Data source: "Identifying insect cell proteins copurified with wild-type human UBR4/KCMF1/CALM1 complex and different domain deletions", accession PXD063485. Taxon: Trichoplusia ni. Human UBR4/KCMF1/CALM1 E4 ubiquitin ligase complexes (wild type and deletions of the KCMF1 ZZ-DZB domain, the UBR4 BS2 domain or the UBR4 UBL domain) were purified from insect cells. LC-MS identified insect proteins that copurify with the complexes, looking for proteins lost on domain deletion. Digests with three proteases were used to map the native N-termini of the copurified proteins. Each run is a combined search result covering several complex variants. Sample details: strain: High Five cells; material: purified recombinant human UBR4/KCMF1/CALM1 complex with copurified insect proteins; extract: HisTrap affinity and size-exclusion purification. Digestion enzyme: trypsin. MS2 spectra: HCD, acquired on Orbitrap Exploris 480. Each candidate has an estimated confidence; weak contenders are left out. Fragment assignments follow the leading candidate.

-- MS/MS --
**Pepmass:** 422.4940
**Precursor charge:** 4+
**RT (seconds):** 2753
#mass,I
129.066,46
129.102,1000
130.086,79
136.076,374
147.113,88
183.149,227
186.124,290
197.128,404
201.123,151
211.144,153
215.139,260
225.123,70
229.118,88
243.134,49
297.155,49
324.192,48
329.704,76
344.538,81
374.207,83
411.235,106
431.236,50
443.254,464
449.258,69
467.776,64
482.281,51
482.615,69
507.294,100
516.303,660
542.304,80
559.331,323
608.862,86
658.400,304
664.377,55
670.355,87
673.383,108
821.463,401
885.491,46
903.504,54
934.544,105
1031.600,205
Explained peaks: [(129.102, "y1-H2O"), (130.086, "y1-NH3"), (136.076, "immonium Y"), (147.113, "y1"), (183.149, "internal PL-CO"), (186.124, "internal GK"), (201.123, "internal VE-CO"), (211.144, "internal PL"), (215.139, "a2"), (225.123, "b2-H2O"), (229.118, "internal VE"), (243.134, "b2"), (324.192, "b3-H2O"), (329.704, "y6²⁺"), (344.538, "y9³⁺"), (374.207, "internal PLY"), (411.235, "y7²⁺"), (449.258, "y12³⁺"), (467.776, "y8²⁺"), (482.281, "y13³⁺"), (482.615, "y13³⁺ M+1"), (516.303, "y9²⁺"), (542.304, "y5-NH3"), (559.331, "y5"), (608.862, "y11²⁺"), (658.400, "y6"), (664.377, "y12-H2O²⁺"), (673.383, "y12²⁺"), (821.463, "y7"), (934.544, "y8"), (1031.600, "y9")]
Shortlist:
1. ELVEGKPLYVGRAQK	99%
Molecular formula: C76H127N21O22; Calculated monoisotopic mass: 1685.9465 Da; Explained intensity: 82%; Cleavages seen: 9 of 14; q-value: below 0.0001; Organism: Trichoplusia ni; Measured neutral mass: 1685.947 Da; Residues the ladder does not order: E1-L2, G5-K6, G11-Q14